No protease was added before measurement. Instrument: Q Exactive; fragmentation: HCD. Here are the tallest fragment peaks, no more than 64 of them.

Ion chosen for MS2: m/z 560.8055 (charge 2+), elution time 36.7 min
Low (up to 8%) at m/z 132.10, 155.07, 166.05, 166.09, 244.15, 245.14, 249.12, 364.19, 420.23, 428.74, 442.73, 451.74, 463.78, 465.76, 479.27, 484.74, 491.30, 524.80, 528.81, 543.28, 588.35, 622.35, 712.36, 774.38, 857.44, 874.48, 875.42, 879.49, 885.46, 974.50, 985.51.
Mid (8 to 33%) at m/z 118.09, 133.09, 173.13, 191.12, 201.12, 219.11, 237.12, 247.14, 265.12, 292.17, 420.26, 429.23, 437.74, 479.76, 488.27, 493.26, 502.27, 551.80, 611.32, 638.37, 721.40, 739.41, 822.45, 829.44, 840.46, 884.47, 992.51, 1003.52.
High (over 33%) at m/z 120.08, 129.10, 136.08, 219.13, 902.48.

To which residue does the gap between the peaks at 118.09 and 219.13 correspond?
The gap amounts to 101.04; the matching residue is threonine (T) at residue mass 101.05.

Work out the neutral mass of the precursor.
Mass (neutral) 1119.596 Da, computed as (m/z − 1.00728) × 2.

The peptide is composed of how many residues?
9 residues long.

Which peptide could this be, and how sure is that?
1. KYKAFTYTV	0.99

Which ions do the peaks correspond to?
118.09: y1, 219.13: y2, 829.44: y7, 992.51: y8, 292.17: b2, 420.26: b3, 491.30: b4, 638.37: b5, 739.41: b6, 902.48: b7, 451.74: b7²⁺, 1003.52: b8, 502.27: b8²⁺, 201.12: y2-H2O, 364.19: y3-H2O, 974.50: y8-H2O, 721.40: b6-H2O, 884.47: b7-H2O, 885.46: b7-NH3, 442.73: b7-H2O²⁺, 985.51: b8-H2O, 493.26: b8-H2O²⁺, 874.48: a7, 551.80: prec-H2O²⁺, 191.12: int. AF-CO, 219.11: int. AF, 237.12: int. TY-CO, 249.12: int. FT, 265.12: int. TY, 120.08: immonium F, 136.08: immonium Y